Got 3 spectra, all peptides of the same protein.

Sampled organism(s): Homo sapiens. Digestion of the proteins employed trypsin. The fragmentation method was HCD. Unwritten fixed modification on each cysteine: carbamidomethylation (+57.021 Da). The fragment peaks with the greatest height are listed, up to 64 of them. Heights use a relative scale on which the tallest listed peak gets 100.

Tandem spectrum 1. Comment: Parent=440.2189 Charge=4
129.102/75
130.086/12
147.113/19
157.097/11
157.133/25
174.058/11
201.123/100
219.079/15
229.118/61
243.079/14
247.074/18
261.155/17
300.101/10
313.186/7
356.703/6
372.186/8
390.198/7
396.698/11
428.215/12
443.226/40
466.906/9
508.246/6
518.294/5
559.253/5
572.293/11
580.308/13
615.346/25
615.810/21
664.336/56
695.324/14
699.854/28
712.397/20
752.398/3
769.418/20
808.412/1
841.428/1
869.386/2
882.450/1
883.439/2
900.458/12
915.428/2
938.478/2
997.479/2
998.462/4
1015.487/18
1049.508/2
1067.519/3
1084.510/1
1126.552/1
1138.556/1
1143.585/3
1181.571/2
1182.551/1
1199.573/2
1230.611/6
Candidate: MDLAPSKDMGPPKENK
Estimated confidence: 99%
Peak annotations:
129.10,y1-H2O+
130.09,y1-NH3+
147.11,y1+
201.12,int. DL-CO
219.08,a2+
229.12,int. DL
247.07,b2+
261.16,y2+
313.19,int. PSK
356.70,y6++
372.19,b7++
390.20,y3+
428.22,int. PSKD
443.23,y12+++
466.91,y13+++
508.25,y9++
518.29,y4+
559.25,int. PSKDM
572.29,y10++
615.35,y5+
615.81,y11++
664.34,y12++
699.85,y13++
712.40,y6+
752.40,y7-NH3+
769.42,y7+
882.45,y8-H2O+
883.44,y8-NH3+
900.46,y8+
997.48,y9-H2O+
998.46,y9-NH3+
1015.49,y9+
1126.55,y10-NH3+
1143.59,y10+
1230.61,y11+

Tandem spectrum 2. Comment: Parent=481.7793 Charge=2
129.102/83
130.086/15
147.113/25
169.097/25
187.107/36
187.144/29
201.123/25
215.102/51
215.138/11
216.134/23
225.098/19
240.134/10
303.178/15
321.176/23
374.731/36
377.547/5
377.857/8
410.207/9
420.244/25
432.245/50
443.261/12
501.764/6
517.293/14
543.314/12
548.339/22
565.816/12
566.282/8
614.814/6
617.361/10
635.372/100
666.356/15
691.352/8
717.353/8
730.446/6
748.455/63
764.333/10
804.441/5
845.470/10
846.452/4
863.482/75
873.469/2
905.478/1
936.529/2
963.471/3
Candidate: VDISKVSSK
Estimated confidence: 99%
Peak annotations:
129.10,y1-H2O+
130.09,y1-NH3+
147.11,y1+
187.11,a2+
201.12,int. IS
215.10,b2+
216.13,y2-H2O+
321.18,y3+
374.73,y7++
420.24,y4+
432.25,y8++
543.31,b5+
548.34,y5+
617.36,y6-H2O+
635.37,y6+
730.45,y7-H2O+
748.46,y7+
845.47,y8-H2O+
846.45,y8-NH3+
863.48,y8+

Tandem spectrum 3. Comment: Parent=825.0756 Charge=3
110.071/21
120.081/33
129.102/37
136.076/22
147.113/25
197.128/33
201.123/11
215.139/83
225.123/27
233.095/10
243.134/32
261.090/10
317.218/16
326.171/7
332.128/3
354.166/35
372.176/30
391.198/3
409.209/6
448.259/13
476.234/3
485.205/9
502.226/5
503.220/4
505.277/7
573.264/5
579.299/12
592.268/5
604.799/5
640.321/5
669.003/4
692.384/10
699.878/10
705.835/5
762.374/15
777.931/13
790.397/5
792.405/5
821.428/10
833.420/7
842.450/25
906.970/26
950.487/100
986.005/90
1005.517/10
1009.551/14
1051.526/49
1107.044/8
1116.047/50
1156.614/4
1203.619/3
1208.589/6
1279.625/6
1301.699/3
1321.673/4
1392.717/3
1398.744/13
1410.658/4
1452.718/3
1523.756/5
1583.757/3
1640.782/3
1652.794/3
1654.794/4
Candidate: EIEMASEERPPAQALEIMMGLK
Estimated confidence: 99%
Peak annotations:
129.10,y1-H2O+
147.11,y1+
215.14,a2+
225.12,b2-H2O+
233.10,int. EM-CO
243.13,b2+
261.09,int. EM
317.22,y3+
332.13,int. EMA
354.17,b3-H2O+
372.18,b3+
448.26,y4+
485.21,b4-H2O+
502.23,int. SEER
503.22,b4+
579.30,y5+
692.38,y6+
699.88,y13++
777.93,y14++
821.43,y7+
842.45,y15++
906.97,y16++
950.49,y17++
986.01,y18++
1051.53,y19++
1107.04,y20-H2O++
1116.05,y20++
1301.70,y12+
1398.74,y13+
1652.79,b15+

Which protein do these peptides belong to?
Microtubule-associated protein 4 (MAP4, P27816).

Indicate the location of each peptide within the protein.
EIEMASEERPPAQALEIMMGLK (225-246), MDLAPSKDMGPPKENK (362-377), VDISKVSSK (1030-1038).

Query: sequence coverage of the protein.
Coverage: 47 of 1152 residues, 4%.